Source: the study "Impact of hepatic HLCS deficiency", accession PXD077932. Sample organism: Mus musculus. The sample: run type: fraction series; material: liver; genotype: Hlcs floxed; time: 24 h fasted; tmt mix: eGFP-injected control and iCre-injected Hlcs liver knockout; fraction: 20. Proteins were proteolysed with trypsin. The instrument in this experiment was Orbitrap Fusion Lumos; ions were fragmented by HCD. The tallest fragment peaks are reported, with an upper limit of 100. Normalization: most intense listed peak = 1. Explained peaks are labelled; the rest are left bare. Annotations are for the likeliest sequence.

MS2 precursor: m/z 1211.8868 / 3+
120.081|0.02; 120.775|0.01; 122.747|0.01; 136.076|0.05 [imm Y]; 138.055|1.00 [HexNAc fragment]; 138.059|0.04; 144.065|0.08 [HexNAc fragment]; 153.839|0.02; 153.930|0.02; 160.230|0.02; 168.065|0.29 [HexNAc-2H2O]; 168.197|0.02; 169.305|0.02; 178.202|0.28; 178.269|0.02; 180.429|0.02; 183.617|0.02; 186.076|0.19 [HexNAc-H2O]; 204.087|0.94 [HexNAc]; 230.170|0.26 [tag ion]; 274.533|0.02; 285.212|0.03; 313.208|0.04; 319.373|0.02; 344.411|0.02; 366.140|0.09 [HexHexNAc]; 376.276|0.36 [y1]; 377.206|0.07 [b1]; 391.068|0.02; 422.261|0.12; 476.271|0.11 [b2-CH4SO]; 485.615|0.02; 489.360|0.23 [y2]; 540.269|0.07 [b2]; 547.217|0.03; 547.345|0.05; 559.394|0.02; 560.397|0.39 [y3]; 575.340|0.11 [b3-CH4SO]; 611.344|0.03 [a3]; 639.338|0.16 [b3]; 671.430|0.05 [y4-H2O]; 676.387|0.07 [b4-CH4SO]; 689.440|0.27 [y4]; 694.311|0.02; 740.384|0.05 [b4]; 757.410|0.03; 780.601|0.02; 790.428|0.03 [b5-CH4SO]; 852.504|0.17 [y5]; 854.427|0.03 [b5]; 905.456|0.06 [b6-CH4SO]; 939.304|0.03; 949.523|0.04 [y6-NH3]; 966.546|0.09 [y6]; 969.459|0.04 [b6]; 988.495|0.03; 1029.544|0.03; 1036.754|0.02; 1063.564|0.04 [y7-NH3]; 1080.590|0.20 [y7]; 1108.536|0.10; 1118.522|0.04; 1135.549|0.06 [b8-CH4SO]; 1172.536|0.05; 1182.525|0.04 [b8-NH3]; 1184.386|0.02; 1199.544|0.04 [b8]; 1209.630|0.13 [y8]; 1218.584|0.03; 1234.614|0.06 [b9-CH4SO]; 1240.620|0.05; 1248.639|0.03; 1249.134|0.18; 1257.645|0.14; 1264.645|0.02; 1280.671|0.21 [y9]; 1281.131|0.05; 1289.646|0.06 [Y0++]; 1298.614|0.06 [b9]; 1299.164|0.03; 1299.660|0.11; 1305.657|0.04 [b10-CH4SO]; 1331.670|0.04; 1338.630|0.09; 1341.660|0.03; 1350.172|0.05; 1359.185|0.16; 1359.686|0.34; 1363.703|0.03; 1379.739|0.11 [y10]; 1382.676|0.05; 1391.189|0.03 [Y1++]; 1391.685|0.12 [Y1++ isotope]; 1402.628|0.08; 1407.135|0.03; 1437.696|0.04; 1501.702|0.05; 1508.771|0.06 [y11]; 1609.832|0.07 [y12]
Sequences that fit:
1. [+229.1629]-M[+15.9949]YVTN[+1054.3700]DTEVAENNYEALK[+229.1629] picked at isotope +1 (fairly high, 90%)
Monoisotopic mass: 3631.6375 Da
Share of listed intensity explained: 69%
Source protein: Lysosomal protective protein (Ctsa, P16675)
Location: 136-153